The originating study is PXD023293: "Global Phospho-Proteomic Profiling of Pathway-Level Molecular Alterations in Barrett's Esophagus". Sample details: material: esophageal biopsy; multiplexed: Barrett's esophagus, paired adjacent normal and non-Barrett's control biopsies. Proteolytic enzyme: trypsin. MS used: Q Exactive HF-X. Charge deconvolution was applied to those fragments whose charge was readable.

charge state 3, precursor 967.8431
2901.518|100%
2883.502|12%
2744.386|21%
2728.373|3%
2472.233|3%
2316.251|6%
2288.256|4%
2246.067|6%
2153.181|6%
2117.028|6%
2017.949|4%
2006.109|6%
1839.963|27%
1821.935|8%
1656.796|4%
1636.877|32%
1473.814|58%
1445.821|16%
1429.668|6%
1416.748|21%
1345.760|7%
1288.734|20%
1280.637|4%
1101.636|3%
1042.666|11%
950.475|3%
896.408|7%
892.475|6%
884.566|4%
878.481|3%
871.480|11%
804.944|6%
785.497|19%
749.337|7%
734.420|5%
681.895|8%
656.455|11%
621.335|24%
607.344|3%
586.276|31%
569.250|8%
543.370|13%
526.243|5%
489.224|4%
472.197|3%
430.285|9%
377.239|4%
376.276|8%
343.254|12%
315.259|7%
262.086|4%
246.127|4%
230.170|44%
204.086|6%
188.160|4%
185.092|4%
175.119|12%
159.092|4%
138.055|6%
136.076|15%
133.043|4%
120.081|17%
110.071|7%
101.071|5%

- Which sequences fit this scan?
  1. (+229.16)-LSLLEVGC(+57.02)GTGANFK(+229.16)FYPPGC(+57.02)R - 0.99

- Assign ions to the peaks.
  120.081 → immonium F
133.043 → immonium C(cam)
136.076 → immonium Y
175.119 → y1
230.170 → intact tag
315.259 → a1
343.254 → b1
430.285 → b2
472.197 → y4-NH3
489.224 → y4
543.370 → b3
569.250 → y5-NH3
586.276 → y5
656.455 → b4
749.337 → y6
785.497 → b5
884.566 → b6
896.408 → y7
2006.109 → b15
2017.949 → y16
2117.028 → y17
2153.181 → b16
2246.067 → y18
2288.256 → a17
2316.251 → b17
2472.233 → y20
2901.518 → p

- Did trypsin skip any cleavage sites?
  1 in total, after K15.

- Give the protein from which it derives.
  Thiol S-methyltransferase TMT1A (TMT1A, Q9H8H3), residues 72 to 93.